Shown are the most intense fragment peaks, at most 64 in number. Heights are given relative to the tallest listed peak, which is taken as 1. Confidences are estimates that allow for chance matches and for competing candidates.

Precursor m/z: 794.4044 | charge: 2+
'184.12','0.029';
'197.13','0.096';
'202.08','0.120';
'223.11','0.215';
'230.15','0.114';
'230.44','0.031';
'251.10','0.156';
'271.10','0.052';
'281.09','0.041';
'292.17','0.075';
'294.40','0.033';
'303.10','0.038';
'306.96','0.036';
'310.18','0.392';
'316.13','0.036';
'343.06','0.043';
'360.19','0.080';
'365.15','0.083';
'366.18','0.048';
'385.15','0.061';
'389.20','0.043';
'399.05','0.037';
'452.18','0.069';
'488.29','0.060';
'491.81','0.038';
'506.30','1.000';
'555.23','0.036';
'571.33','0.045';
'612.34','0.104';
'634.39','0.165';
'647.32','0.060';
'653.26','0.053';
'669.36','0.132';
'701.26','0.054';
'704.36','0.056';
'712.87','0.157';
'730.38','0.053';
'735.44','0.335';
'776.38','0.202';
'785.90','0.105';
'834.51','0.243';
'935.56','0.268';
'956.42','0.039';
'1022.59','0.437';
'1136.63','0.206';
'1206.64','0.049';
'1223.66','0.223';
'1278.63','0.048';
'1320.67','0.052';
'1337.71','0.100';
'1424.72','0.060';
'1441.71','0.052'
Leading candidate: YSNSNSTVTKPVYK
Probability correct: 99%
PTMs: none | Chemical formula: C70H110N18O24 | Calculated monoisotopic mass: 1586.7940 Da | Precursor mass error: +0.1 ppm | Share of listed intensity explained: 84% | Bonds covered: 12 of 13
Peak labels: 506.30 is y4+; 1022.59 is y9+; 310.18 is y2+; 735.44 is y6+; 935.56 is y8+; 834.51 is y7+; 1223.66 is y11+; 223.11 is a2+; 1136.63 is y10+; 634.39 is y5+; 712.87 is y13++; 251.10 is b2+; 669.36 is y12++; 202.08 is internal SN; 230.15 is internal TK; 785.90 is prec-NH3++; 612.34 is y11++; 1337.71 is y12+; 197.13 is internal PV; 365.15 is b3+; 360.19 is internal PVY; 292.17 is y2-H2O+; 452.18 is b4+; 488.29 is y4-H2O+; 704.36 is y13-NH3++; 653.26 is b6+; 1320.67 is y12-NH3+; 1441.71 is b13+; 1206.64 is y11-NH3+; 1278.63 is b12+; 389.20 is internal STVT; 316.13 is internal NSN

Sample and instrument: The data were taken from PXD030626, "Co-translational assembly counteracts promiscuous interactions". Sampled organism(s): Saccharomyces cerevisiae. Sample details: material: affinity pull-down eluate. Digestion was done with trypsin. Acquisition was done on Orbitrap Fusion Lumos. Where isotope peaks gave a fragment's charge, it was converted to its singly charged m/z.